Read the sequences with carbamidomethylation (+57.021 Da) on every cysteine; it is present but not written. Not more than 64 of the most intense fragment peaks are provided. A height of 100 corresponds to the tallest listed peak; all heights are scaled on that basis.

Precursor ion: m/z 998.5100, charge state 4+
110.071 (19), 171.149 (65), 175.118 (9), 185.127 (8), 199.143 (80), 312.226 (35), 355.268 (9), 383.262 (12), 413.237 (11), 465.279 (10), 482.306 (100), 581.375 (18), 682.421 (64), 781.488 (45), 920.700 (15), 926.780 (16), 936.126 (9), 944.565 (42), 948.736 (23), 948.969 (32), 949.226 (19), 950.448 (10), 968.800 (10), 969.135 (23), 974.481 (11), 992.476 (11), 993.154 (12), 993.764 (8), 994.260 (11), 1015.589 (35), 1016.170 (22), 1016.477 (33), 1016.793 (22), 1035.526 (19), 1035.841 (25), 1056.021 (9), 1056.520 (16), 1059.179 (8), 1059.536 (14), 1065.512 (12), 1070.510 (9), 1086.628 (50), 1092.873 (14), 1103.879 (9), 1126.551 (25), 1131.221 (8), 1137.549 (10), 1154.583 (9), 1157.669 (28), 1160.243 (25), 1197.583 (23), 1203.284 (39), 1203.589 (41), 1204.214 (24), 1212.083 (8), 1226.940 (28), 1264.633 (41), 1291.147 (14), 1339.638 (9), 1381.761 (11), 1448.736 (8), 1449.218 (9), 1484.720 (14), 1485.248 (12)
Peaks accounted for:
175.118 y1+
482.306 y4+
581.375 y5+
682.421 y6+
781.488 y7+
944.565 y8+
1015.589 y9+
1086.628 y10+
1157.669 y11+
1381.761 y13+
974.481 y17++
1056.021 y18++
1137.549 y19++
1291.147 y22++
1448.736 y25++
1035.526 y27+++
1059.179 y28+++
1092.873 y29+++
1126.551 y30+++
1160.243 y31+++
1226.940 y33+++
1264.633 y34+++
199.143 b2+
312.226 b3+
383.262 b4+
1154.583 b21++
1212.083 b22++
968.800 b26+++
992.476 b27+++
1016.170 b28+++
1070.510 b29+++
465.279 y4-NH3+
1197.583 y20-NH3++
1203.589 b22-NH3++
1339.638 b24-H2O++
171.149 a2+
355.268 a4+
993.764 precursor-H2O++++
185.127 internal-LA
413.237 internal-VLAE
110.071 Imm-H
969.135 b26+++ iso1
1056.520 y18++ iso1
Hits:
1. VVLAETTTAHATLTGLHYYHQDWSHAAAYVTVPPLR selected as M+1 90%
Elemental formula: C183H273N49O52
Calculated monoisotopic mass: 3989.0224 Da
Order not shown by the fragments: H10-A11, T12-T14, G15-H17, H20-Q21, S24-H25, P33-L35

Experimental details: Species sampled: Homo sapiens. Protease for the digest: trypsin. The data were collected using HCD fragmentation.